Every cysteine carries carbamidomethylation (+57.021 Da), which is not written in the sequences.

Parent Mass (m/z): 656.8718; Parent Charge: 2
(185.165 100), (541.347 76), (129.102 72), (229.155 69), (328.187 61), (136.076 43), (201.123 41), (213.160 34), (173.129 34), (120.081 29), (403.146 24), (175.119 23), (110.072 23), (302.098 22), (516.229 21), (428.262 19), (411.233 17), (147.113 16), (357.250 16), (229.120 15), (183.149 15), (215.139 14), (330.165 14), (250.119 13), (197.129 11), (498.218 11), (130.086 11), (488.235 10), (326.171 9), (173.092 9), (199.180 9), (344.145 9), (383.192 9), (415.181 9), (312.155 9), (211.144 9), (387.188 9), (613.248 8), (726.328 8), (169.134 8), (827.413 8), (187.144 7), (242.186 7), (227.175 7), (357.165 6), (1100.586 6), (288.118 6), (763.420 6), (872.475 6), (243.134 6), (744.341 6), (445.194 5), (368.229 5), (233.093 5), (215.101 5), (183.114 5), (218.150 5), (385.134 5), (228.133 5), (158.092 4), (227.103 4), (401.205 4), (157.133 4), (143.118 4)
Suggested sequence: LVDLTADDLKPL 0.75
Neutral mass: 1311.729 Da
Assigned peaks: [(229.155, "y2"), (357.250, "y3"), (872.475, "y8"), (1100.586, "y10"), (213.160, "b2"), (328.187, "b3"), (211.144, "y2-H2O"), (185.165, "a2"), (288.118, "int TAD"), (302.098, "int ADD"), (312.155, "int DLT-H2O"), (330.165, "int DLT"), (344.145, "int DDL"), (401.205, "int DLTA"), (403.146, "int TADD"), (415.181, "int ADDL")]

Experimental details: The study's record names Spodoptera frugiperda and Trichoplusia ni. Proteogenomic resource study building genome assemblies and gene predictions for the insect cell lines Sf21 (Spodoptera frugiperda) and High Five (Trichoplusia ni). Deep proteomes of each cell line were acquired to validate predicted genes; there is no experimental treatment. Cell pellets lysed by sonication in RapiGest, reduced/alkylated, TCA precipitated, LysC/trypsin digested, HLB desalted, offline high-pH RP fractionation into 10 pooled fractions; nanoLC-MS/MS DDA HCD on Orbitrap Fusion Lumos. Enzyme used for proteolysis: trypsin. Note that fragments of known charge are reported as if singly charged.